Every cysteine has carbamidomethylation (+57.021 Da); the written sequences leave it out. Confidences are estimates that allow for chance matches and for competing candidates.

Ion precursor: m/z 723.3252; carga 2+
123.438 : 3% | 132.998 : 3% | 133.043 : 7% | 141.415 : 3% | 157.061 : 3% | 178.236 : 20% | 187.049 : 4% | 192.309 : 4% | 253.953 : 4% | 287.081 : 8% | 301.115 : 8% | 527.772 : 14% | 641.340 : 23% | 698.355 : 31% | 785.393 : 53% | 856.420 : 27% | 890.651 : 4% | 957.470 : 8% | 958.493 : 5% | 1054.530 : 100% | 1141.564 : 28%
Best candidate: GSCSPTASGPGPAGSR [90%]
PTMs: only the fixed ones
Chemical formula: C56H92N20O23S
Precursor error: -0.4 ppm
Bond coverage: 7 of 15
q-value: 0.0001
Protein: Coronin (LOC113491793, A0A7E5V8Z5)
Organism: Trichoplusia ni
Fragment assignments: 641.340: y7 | 698.355: y8 | 785.393: y9 | 856.420: y10 | 957.470: y11 | 1054.530: y12 | 527.772: y12 2+ | 1141.564: y13 | 287.081: b3-H2O | 133.043: imm C(cam)

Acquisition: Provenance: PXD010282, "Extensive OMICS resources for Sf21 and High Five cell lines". The study covers Spodoptera frugiperda and Trichoplusia ni. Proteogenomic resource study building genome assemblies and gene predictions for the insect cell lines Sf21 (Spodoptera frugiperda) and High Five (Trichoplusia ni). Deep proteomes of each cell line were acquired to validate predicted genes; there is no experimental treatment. The sample: strain: High Five; material: cells; extract: tryptic peptides, high pH reversed-phase prefractionated; method: MaxQuant Andromeda peak list, HCD FTMS. Protein digestion was performed with trypsin. Fragment m/z values are singly charged equivalents where a charge could be assigned, and as recorded otherwise.